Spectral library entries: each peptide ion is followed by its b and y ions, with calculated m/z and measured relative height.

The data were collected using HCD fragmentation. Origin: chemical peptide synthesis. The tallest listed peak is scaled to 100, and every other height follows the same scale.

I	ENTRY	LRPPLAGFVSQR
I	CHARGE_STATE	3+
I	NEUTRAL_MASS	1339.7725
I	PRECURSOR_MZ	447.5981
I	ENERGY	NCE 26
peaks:
{175.119, 6} "y1"
{232.653, 7} "b4++"
{245.143, 11} "y4++"
{270.192, 10} "b2"
{289.195, 3} "b5++"
{303.178, 8} "y2"
{318.677, 8} "y5++"
{324.713, 15} "b6++"
{347.188, 3} "y6++"
{353.224, 14} "b7++"
{367.245, 16} "b3"
{382.706, 1} "y7++"
{390.210, 100} "y3"
{426.758, 13} "b8++"
{476.292, 6} "b9++"
{489.278, 84} "y4"
{536.301, 9} "y10++"
{577.382, 41} "b5"
{636.346, 20} "y5"
{648.419, 26} "b6"
{693.368, 44} "y6"
{705.441, 49} "b7"
{764.405, 21} "y7"
{852.509, 23} "b8"

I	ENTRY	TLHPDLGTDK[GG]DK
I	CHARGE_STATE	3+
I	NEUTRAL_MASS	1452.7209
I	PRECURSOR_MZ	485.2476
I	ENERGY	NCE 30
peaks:
{147.113, 22} "y1"
{215.139, 59} "b2"
{262.140, 28} "y2"
{282.642, 19} "b5++"
{339.184, 5} "b6++"
{352.198, 100} "b3"
{360.680, 20} "y5++"
{367.695, 7} "b7++"
{389.190, 18} "y6++"
{418.219, 1} "b8++"
{445.733, 2} "y7++"
{504.278, 50} "y3"
{551.772, 15} "y9++"
{564.278, 74} "b5"
{596.801, 1} "b10++"
{619.305, 85} "y4"
{620.302, 36} "y10++"
{676.844, 3} "y11++"
{677.362, 21} "b6"
{720.352, 47} "y5"
{734.383, 40} "b7"
{777.374, 34} "y6"
{835.431, 3} "b8"
{890.458, 7} "y7"
{950.458, 3} "b9"
{1005.485, 6} "y8"
{1102.537, 5} "y9"

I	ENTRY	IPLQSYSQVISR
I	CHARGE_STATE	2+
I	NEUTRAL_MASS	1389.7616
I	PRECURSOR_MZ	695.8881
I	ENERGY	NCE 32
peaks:
{175.119, 8} "y1"
{211.144, 66} "b2"
{262.151, 13} "y2"
{324.228, 9} "b3"
{375.235, 13} "y3"
{452.287, 9} "b4"
{474.303, 9} "y4"
{534.278, 5} "y9++"
{539.319, 3} "b5"
{590.820, 3} "y10++"
{602.362, 10} "y5"
{639.346, 69} "y11++"
{689.394, 38} "y6"
{852.457, 34} "y7"
{917.473, 1} "b8"
{939.489, 100} "y8"
{1016.541, 2} "b9"
{1067.548, 81} "y9"
{1180.632, 49} "y10"
{1277.685, 13} "y11"

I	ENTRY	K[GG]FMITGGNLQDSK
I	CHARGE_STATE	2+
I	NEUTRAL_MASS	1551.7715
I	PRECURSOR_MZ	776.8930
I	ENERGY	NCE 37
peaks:
{147.113, 28} "y1"
{234.145, 59} "y2"
{349.172, 53} "y3"
{390.214, 35} "b2"
{477.230, 54} "y4"
{521.254, 80} "b3"
{590.314, 36} "y5"
{634.338, 12} "b4"
{704.357, 15} "y6"
{761.379, 12} "y7"
{818.400, 70} "y8"
{919.448, 100} "y9"
{1032.532, 52} "y10"
{1163.573, 43} "y11"
{1310.641, 11} "y12"

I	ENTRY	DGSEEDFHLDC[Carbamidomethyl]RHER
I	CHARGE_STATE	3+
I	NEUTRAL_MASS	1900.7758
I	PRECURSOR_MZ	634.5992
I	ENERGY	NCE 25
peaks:
{173.056, 14} "b2"
{175.119, 9} "y1"
{260.088, 17} "b3"
{379.180, 87} "y5++"
{389.130, 4} "b4"
{436.693, 10} "y6++"
{493.235, 14} "y7++"
{561.765, 24} "y8++"
{692.812, 62} "y10++"
{757.334, 100} "y11++"
{821.855, 59} "y12++"
{864.339, 4} "b14++"
{865.371, 35} "y13++"
{893.882, 5} "y14++"
{1145.438, 15} "b10"

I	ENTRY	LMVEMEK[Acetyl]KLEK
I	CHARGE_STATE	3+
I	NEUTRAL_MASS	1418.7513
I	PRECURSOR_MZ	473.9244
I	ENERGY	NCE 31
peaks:
{147.113, 32} "y1"
{245.132, 31} "b2"
{276.155, 16} "y2"
{344.224, 8} "y5++"
{389.239, 17} "y3"
{408.745, 4} "y6++"
{474.265, 67} "y7++"
{517.334, 23} "y4"
{538.786, 55} "y8++"
{588.321, 100} "y9++"
{653.841, 47} "y10++"
{687.440, 42} "y5"
{816.483, 47} "y6"
{947.523, 89} "y7"
{1031.526, 2} "b8"
{1076.566, 61} "y8"
{1175.634, 5} "y9"

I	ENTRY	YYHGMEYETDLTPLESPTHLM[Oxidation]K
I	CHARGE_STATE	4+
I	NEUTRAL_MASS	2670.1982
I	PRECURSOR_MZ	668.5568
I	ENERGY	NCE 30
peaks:
{147.113, 6} "y1"
{294.148, 6} "y2"
{371.699, 2} "y6++"
{390.206, 17} "y10+++"
{407.232, 3} "y3"
{415.215, 3} "y7++"
{464.193, 11} "b3"
{472.684, 3} "b7++"
{521.214, 3} "b4"
{536.279, 7} "y9++"
{537.205, 6} "b8++"
{544.291, 8} "y4"
{584.805, 100} "y10++"
{635.329, 36} "y11++"
{645.243, 10} "b10++"
{652.255, 10} "b5"
{691.871, 2} "y12++"
{742.392, 20} "y6"
{749.385, 6} "y13++"
{752.308, 3} "b12++"
{781.297, 34} "b6"
{799.908, 6} "y14++"
{829.424, 24} "y7"
{944.361, 25} "b7"
{958.466, 25} "y8"
{1071.550, 9} "y9"
{1073.403, 19} "b8"
{1168.603, 29} "y10"
{1289.478, 17} "b10"

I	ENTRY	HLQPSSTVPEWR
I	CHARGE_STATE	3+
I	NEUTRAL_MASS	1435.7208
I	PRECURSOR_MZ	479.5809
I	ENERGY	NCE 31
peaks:
{175.119, 10} "y1"
{251.150, 9} "b2"
{282.150, 10} "b5++"
{294.150, 29} "y4++"
{361.198, 45} "y2"
{379.209, 22} "b3"
{394.208, 3} "y6++"
{490.241, 10} "y3"
{563.294, 7} "b5"
{587.294, 100} "y4"
{650.326, 3} "b6"
{686.362, 5} "y5"
{751.373, 12} "b7"
{787.410, 3} "y6"
{850.442, 2} "b8"
{874.442, 4} "y7"

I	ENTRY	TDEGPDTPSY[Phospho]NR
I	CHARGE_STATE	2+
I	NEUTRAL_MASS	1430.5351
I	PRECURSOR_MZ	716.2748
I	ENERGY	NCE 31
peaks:
{175.119, 2} "y1"
{217.082, 21} "b2"
{289.162, 3} "y2"
{346.124, 6} "b3"
{403.146, 4} "b4"
{409.166, 2} "y6++"
{500.199, 1} "b5"
{515.206, 19} "y8++"
{532.192, 3} "y3"
{543.716, 8} "y9++"
{608.238, 2} "y10++"
{615.226, 2} "b6"
{619.224, 5} "y4"
{716.276, 100} "y5"
{817.324, 23} "y6"
{932.351, 8} "y7"
{1029.404, 21} "y8"
{1086.425, 18} "y9"
{1215.468, 1} "y10"

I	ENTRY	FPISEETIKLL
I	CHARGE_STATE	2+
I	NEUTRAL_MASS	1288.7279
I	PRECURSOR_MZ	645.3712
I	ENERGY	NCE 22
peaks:
{245.186, 22} "y2"
{523.282, 22} "b9++"
{571.837, 33} "y10++"
{579.824, 100} "b10++"
{917.461, 22} "b8"
{932.530, 11} "y8"
{1045.556, 33} "b9"

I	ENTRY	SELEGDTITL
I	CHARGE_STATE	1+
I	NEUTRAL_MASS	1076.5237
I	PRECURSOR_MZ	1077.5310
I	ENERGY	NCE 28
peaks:
{217.082, 28} "b2"
{233.150, 17} "y2"
{330.166, 42} "b3"
{459.209, 43} "b4"
{516.230, 42} "b5"
{619.330, 8} "y6"
{631.257, 49} "b6"
{732.305, 100} "b7"
{748.372, 9} "y7"
{845.389, 31} "b8"
{861.456, 8} "y8"
{946.436, 20} "b9"